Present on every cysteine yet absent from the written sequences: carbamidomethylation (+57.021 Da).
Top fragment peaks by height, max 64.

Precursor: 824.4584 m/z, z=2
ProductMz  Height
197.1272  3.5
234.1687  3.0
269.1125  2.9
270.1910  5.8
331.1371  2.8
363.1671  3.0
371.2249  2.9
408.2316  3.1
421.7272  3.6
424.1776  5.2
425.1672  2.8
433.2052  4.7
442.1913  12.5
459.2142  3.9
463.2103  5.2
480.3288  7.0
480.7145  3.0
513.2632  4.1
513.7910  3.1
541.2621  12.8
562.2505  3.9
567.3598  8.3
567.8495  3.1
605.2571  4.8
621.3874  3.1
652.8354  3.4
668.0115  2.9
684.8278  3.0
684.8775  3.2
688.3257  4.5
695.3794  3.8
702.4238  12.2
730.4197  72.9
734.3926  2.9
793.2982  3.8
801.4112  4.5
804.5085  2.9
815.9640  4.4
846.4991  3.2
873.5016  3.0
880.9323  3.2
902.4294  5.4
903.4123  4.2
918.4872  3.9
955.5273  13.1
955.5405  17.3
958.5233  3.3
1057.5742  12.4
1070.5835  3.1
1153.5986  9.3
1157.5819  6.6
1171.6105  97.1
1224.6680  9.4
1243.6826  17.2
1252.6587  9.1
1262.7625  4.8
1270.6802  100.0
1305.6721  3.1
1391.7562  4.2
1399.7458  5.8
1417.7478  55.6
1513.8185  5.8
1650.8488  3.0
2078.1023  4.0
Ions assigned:
270.1910: b2
442.1913: internal PQTD
480.3288: b4
541.2621: internal PQTDV
567.3598: b5
688.3257: internal PQTDVF
730.4197: b6
918.4872: y8
955.5405: b8
1153.5986: b10-H2O
1171.6105: b10
1252.6587: b11-H2O
1270.6802: b11
1399.7458: b12-H2O
1417.7478: b12
1513.8185: b13-NH3
First choice: LRPLSYPQTDVFLV, 99%
Monoisotopic mass: 1646.9032 Da
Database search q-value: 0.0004
Source protein: Cell division control protein 42 homolog (Cdc42, P60766)
Stretches of unproven order: L1-R2, P3-L4, P7-Q8, T9-D10, L13-V14

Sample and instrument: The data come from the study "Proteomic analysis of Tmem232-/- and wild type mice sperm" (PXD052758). Sample origin: Mus musculus. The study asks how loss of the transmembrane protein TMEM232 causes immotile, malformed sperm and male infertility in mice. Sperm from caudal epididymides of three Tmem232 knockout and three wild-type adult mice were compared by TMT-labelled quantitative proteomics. The proteins were cleaved with trypsin. The instrument used was timsTOF Pro. The peak lists were processed by MaxQuant, which moves fragments of known charge to their 1+ m/z.